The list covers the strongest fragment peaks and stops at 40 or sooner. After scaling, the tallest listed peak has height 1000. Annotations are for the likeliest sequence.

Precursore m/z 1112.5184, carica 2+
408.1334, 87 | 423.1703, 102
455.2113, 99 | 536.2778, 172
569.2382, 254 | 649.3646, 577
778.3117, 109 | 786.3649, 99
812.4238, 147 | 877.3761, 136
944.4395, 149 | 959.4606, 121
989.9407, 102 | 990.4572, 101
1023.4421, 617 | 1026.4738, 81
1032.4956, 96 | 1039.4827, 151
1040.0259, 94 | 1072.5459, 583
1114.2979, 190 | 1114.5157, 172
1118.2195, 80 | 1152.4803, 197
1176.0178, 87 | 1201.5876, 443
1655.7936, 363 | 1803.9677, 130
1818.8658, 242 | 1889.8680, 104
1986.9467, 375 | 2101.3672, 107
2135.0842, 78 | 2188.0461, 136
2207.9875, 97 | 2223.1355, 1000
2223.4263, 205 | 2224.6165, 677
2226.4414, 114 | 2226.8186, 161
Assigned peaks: 569.2382 is y4, 1023.4421 is y8, 1152.4803 is y9 +E, 536.2778 is b5, 649.3646 is b6 +I, 812.4238 is b7 +Y, 959.4606 is b8 +M(ox), 1072.5459 is b9 +I, 1201.5876 is b10 +E, 1655.7936 is b14, 1818.8658 is b15 +Y, 989.9407 is b16++ +C(cam), 1039.4827 is b17++ +V, 423.1703 is internal-YC(cam)V, 455.2113 is internal-EPID
ID: HGLEVIYM(ox)IEPIDEYC(cam)VQ (confidence 0.99)
PTMs: oxidation on M8 and carbamidomethylation on C16
Calculated mass: 2223.0228 Da
Precursor error: -0.2 ppm
Explained intensity: 47%
Bonds covered: 10 of 17
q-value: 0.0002
From protein: Heat shock protein HSP 90-alpha (Hsp90aa1, P07901)
Protein positions: 515-532
Species: Mus musculus
Neutral mass: 2223.022 Da
Specificity: one end was not made by the enzyme
Residues whose order the peaks leave open: H1-V5, P11-E14

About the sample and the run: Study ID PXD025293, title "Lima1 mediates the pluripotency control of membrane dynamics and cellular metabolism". The origin of the sample is Mus musculus. Recorded for this sample: treatment: proximity-dependent biotinylation of Lima1 interactors; extract: anti-biotin antibody enrichment of biotinylated peptides. Digestion protease: trypsin. The measurements were made on timsTOF Pro. Note that fragments of known charge are reported as if singly charged.